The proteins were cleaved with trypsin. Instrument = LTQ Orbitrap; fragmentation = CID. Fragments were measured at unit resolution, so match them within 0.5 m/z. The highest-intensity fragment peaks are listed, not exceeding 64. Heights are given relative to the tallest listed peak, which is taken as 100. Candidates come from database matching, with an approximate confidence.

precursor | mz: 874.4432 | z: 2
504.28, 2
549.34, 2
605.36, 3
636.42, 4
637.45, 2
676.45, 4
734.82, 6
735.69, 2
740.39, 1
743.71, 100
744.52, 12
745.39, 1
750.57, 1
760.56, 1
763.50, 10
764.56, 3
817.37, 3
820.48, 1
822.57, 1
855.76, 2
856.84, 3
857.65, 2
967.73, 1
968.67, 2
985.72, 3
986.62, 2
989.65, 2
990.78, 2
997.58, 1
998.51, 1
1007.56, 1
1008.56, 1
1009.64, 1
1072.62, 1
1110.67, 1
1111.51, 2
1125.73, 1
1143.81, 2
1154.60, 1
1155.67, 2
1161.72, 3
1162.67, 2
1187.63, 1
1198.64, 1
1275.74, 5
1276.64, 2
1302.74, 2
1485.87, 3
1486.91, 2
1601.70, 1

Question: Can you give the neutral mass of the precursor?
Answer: Evaluating 2 × (m/z − 1.00728) gives 1746.872 Da.

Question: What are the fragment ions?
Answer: 743.71: y13++, 763.50: y7, 1275.74: y11, 676.45: y6, 1485.87: y13, 985.72: b8, 1161.72: y10, 605.36: y5, 764.56: y7 M+1, 1276.64: y11 M+1, 986.62: b8 M+1, 1162.67: y10 M+1, 1072.62: b9

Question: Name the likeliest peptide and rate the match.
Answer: DFPLND[+57.0215]LLSATELDK (confidence 90%)